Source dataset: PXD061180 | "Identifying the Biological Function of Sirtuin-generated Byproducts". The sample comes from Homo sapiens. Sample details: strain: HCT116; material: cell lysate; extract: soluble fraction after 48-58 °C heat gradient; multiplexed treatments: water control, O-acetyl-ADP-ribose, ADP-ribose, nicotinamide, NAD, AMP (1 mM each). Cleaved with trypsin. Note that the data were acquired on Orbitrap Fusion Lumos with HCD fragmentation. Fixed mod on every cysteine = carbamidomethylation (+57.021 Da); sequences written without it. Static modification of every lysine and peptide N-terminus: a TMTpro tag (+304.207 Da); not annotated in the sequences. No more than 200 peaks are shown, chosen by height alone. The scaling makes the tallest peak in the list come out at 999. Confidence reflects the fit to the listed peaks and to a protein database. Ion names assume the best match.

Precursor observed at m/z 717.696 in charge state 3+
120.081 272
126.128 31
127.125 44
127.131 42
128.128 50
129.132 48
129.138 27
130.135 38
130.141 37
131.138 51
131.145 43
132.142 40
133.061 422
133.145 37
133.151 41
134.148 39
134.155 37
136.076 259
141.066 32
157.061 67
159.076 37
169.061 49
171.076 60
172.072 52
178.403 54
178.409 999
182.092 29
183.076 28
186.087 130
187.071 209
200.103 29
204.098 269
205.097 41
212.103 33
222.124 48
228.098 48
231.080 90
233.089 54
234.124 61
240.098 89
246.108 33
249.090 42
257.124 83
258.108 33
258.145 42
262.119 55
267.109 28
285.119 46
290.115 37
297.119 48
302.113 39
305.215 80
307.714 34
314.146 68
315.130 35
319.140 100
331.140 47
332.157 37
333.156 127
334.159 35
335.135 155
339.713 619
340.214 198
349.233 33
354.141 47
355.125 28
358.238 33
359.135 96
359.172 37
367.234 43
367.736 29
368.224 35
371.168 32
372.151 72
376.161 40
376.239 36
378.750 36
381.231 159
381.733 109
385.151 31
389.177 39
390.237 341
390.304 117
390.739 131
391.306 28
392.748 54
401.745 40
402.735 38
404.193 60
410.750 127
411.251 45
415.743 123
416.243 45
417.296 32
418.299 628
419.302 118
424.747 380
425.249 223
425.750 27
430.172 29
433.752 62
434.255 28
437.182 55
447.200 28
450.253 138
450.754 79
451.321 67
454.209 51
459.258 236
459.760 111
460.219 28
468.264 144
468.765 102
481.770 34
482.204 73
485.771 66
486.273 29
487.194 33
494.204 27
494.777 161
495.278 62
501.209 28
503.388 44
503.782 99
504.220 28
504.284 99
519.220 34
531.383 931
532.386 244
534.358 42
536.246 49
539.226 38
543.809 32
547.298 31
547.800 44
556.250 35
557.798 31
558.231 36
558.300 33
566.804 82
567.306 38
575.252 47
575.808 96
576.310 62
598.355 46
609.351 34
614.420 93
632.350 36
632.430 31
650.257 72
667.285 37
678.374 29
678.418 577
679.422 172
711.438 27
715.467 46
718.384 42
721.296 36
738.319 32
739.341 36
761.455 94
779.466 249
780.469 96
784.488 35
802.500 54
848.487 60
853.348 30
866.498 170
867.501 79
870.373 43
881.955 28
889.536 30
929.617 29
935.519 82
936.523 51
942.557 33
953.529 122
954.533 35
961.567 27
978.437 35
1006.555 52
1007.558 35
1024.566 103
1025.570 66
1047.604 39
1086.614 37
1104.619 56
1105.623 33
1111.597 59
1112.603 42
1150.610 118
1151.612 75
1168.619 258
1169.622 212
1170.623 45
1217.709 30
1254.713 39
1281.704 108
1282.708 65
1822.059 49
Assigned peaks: 204.098 is y2 +AN | 332.157 is y3 +Q | 389.177 is y4 +G | 536.246 is y5 +F | 870.373 is y8 +YGN | 418.299 is b1 +I | 531.383 is b2 +I | 678.418 is b3 +M(ox) | 779.466 is b4 +T | 866.498 is b5 +S | 953.529 is b6 +S | 1024.566 is b7 +A | 1111.597 is b8 +S | 1168.619 is b9 +G | 1281.704 is b10 +I | 186.087 is y2-H2O | 187.071 is y2-NH3 | 314.146 is y3-H2O | 315.130 is y3-NH3 | 371.168 is y4-H2O | 372.151 is y4-NH3 | 519.220 is y5-NH3 | 853.348 is y8-NH3 | 614.420 is b3-CH4SO | 715.467 is b4-CH4SO | 761.455 is b4-H2O | 802.500 is b5-CH4SO | 848.487 is b5-H2O | 889.536 is b6-CH4SO | 935.519 is b6-H2O | 1006.555 is b7-H2O | 1047.604 is b8-CH4SO | 1104.619 is b9-CH4SO | 1150.610 is b9-H2O | 1217.709 is b10-CH4SO | 390.304 is a1 | 503.388 is a2 | 141.066 is int SA-H2O | 159.076 is int SA | 172.072 is int GN | 200.103 is int QA | 205.097 is int FG | 228.098 is int SSA-H2O | 231.080 is int M(ox)T-H2O | 234.124 is int NF-CO | 246.108 is int SSA | 249.090 is int M(ox)T | 257.124 is int GQA | 258.145 is int SGI | 262.119 is int NF | 319.140 is int GNF | 333.156 is int FGQ | 335.135 is int YGN | 376.161 is int GNFG | 404.193 is int FGQA | 447.200 is int NFGQ | 482.204 is int YGNF | 120.081 is immonium F | 136.076 is immonium Y | 305.215 is intact tag | 126.128 is reporter ion | 127.125 is reporter ion | 127.131 is reporter ion | 128.128 is reporter ion | 129.132 is reporter ion | 129.138 is reporter ion | 130.135 is reporter ion | 130.141 is reporter ion | 131.138 is reporter ion | 131.145 is reporter ion | 132.142 is reporter ion | 133.145 is reporter ion | 133.151 is reporter ion | 134.148 is reporter ion | 134.155 is reporter ion | 334.159 is int FGQ isotope | 391.306 is a1 isotope | 419.302 is b1 isotope | 532.386 is b2 isotope | 679.422 is b3 isotope | 780.469 is b4 isotope | 867.501 is b5 isotope | 936.523 is b6-H2O isotope | 954.533 is b6 isotope | 1007.558 is b7-H2O isotope | 1025.570 is b7 isotope | 1105.623 is b9-CH4SO isotope | 1112.603 is b8 isotope | 1151.612 is b9-H2O isotope | 1169.622 is b9 isotope | 1170.623 is b9 2nd isotope | 1282.708 is b10 isotope
Leading candidate: IIM(ox)TSSASGIYGNFGQAN, 99%
Modifications: oxidation on M3
Matched intensity: 51%
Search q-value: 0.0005
From protein: Peroxisomal multifunctional enzyme type 2 (HSD17B4, P51659)
Protein positions: 146-163
Species: Homo sapiens
Observed mass: 2150.066 Da
Order not shown by the fragments: Y11-N13, A17-N18